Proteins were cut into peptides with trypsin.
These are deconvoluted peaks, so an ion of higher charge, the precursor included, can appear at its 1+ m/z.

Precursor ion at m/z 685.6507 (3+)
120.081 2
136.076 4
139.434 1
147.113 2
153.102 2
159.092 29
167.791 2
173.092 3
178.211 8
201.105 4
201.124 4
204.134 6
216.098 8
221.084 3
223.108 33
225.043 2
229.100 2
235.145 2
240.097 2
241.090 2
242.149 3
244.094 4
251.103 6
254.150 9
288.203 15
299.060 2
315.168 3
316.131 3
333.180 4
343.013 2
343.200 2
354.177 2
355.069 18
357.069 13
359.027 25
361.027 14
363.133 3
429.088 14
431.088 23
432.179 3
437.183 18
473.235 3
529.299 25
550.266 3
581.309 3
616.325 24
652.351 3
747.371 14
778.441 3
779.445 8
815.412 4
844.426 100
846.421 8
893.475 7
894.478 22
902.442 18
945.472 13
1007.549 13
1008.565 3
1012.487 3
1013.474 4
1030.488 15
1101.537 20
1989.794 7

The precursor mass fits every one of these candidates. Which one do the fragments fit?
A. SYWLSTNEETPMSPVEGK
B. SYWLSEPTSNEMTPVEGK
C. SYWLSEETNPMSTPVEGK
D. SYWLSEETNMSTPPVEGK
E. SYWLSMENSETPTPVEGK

A

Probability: 0.99
Annotated peaks: 147.11: y1 +K | 204.13: y2 +G | 333.18: y3 +E | 529.30: y5 +PV | 616.33: y6 +S | 747.37: y7 +M | 844.43: y8 +P | 945.47: y9 +T | 473.24: y9^2+ | 251.10: b2 +SY | 437.18: b3 +W | 550.27: b4 +L | 315.17: y3-18 | 223.11: a2 | 201.11: internal-PM-28 | 201.12: internal-LS | 216.10: internal-TN | 229.10: internal-PM | 244.09: internal-NE | 316.13: internal-PMS | 136.08: immonium Y | 159.09: immonium W